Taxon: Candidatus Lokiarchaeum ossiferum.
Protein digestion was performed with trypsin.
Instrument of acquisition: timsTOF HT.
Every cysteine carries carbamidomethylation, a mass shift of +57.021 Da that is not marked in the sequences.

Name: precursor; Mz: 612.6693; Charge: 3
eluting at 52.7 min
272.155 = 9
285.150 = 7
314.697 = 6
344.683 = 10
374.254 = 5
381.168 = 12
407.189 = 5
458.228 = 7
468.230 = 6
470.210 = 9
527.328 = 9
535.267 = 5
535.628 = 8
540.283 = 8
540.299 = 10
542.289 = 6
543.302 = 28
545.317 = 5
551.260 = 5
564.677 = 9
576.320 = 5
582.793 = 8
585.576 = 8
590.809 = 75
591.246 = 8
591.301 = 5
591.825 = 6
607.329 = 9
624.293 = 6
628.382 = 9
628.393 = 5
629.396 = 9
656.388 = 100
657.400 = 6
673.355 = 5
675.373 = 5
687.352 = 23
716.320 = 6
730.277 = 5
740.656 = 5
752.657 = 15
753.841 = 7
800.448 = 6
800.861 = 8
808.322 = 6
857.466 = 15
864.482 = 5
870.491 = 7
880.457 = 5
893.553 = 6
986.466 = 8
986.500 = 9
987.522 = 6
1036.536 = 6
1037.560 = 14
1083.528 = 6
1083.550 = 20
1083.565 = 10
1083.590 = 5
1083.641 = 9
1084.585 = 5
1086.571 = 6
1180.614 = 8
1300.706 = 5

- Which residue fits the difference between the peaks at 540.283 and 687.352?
  The spacing of 147.069 matches phenylalanine (F), whose residue mass is 147.068.

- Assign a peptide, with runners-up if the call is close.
  RSLWLPPEGIFLHDR 0.99

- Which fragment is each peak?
  656.388: b5+, 590.809: y10++, 543.302: b4+, 687.352: y5+, 857.466: y7+, 1083.565: y9+, 272.155: b4++, 986.500: y8+, 540.283: y4+, 1180.614: y10+, 542.289: y9++, 800.448: y6+, 628.393: a5+

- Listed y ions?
  y4, y5, y6, y7, y8, y9 and y10.

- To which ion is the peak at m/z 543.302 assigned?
  m/z 543.302 corresponds to b4+, i.e. the first 4 residues (RSLW), charge 1+.

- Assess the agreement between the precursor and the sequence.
  theoretical_mz=612.6687; error=+1.0 ppm.

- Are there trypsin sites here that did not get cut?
  1 missed, following R1.